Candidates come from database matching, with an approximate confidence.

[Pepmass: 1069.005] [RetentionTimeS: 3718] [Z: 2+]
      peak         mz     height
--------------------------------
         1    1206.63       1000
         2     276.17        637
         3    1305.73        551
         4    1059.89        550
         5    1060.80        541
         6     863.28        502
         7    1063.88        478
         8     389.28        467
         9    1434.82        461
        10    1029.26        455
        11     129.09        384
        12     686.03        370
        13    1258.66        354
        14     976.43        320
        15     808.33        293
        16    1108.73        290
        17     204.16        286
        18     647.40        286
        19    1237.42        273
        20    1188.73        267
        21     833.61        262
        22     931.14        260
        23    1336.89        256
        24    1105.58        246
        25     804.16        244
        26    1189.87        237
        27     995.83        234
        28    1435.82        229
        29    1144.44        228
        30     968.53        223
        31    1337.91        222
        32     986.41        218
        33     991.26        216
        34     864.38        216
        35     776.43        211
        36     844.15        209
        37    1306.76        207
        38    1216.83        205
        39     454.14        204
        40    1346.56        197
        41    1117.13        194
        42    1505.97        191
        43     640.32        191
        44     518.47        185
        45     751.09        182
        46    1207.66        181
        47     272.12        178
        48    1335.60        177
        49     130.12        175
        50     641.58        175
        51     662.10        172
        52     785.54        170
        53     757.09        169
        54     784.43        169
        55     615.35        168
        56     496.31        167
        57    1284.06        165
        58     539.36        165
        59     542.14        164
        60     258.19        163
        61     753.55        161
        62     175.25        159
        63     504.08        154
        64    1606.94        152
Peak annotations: y5 647.40, y6 +E 776.43, y7 +S 863.28, y8 +L 976.43, y9 +E 1105.58, y10 +T 1206.63, y11 +V 1305.73, y12 +E 1434.82, y13(2+) +A 753.55, b2 +FQ 276.17, y1-H2O 129.09, b5-NH3 615.35, b2-H2O or y2-NH3 258.19, y3 or b3 389.28, b4 or y4 518.47, precursor-H2O(2+) 1059.89, y7 isotope 864.38, y10 isotope 1207.66, y11 isotope 1306.76, y12 isotope 1435.82
Peptide matches:
1. FQLENAEVTELSEEENQK, 99%
Modifications: none | Molecular formula: C90H141N23O37 | Bond coverage: 10 of 17 | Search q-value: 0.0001 | Residues the ladder does not order: F1-Q2, L3-N5, E14-K18

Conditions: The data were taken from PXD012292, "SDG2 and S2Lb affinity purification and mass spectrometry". Organism of origin: Arabidopsis thaliana. Experimental condition: material: seedlings; time: 10 days old. The proteins had been digested by trypsin. Note that the instrument was Orbitrap Fusion. Fragment tolerance: 0.5 m/z.